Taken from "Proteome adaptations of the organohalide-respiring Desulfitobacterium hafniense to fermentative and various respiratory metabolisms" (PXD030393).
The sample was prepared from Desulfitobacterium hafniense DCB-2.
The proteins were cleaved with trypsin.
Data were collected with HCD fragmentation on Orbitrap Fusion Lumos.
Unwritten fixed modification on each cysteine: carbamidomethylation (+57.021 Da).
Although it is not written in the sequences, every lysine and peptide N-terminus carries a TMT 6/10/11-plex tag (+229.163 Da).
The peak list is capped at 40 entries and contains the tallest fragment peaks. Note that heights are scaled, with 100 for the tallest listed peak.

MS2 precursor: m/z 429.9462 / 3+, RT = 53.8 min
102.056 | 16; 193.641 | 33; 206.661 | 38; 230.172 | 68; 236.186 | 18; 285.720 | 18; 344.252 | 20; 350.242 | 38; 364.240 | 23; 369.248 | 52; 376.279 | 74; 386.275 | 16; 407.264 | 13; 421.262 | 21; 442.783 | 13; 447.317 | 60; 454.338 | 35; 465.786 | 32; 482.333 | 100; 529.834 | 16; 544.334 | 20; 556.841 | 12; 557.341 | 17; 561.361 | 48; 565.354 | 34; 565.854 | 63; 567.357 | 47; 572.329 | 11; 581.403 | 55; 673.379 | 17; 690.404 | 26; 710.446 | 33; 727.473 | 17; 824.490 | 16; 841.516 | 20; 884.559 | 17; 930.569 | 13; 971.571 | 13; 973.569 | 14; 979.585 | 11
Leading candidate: RIVENAK
Probability: 99%
Molecular formula: C51[13C]8H104N14[15N]2O15
Precursor error: +7.1 ppm
Bond coverage: 5 of 6
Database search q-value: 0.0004
Species: Desulfitobacterium hafniense
Observed mass: 1286.817 Da
Order not fixed by the main ion series: I2-V3
Fragment ions:
mz,ion
376.28,y1+
447.32,y2+
561.36,y3+
690.40,y4+
386.28,b1+
193.64,b1++
727.47,b4+
364.24,b4++
841.52,b5+
421.26,b5++
544.33,y3-NH3+
673.38,y4-NH3+
482.33,b2-NH3+
581.40,b3-NH3+
710.45,b4-NH3+
824.49,b5-NH3+
102.06,imm E
230.17,cleaved tag